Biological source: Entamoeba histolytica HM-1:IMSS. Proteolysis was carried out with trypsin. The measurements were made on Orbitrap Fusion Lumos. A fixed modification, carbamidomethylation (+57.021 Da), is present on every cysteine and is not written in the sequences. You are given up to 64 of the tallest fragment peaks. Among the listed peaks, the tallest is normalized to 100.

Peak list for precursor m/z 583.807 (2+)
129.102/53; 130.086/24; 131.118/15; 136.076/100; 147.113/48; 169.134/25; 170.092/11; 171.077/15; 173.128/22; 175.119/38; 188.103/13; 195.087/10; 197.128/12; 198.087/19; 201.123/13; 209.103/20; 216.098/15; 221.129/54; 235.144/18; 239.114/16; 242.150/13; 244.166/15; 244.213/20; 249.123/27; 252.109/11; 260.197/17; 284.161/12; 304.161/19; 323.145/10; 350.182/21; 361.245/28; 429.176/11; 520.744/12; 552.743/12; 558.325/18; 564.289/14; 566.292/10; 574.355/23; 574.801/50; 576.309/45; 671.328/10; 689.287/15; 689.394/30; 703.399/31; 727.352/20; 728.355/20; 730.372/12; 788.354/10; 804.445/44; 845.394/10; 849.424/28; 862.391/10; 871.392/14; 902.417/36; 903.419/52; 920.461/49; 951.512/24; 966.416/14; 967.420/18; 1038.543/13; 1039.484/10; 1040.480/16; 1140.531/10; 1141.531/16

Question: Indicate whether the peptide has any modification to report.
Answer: No.

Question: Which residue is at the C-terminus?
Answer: K (lysine).

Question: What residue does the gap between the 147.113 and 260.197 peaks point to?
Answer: The gap amounts to 113.084; the matching residue is leucine or isoleucine (L/I) at residue mass 113.084.

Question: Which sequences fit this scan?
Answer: QSFTENVTIK
Estimated probability: 0.99

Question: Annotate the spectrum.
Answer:
147.113	y1
260.197	y2
361.245	y3
574.355	y5
703.399	y6
804.445	y7
951.512	y8
1038.543	y9
216.098	b2
129.102	y1-H2O
130.086	y1-NH3
198.087	b2-H2O
689.287	b6-H2O
788.354	b7-H2O
188.103	a2
574.801	precursor-H2O++
Probably mixed in: TFACIGGTSVR, charge 2, m/z 584.79; its peaks: y1 175.119, b2 249.123, y6 576.309, y7 689.394, y8 849.424, y9 920.461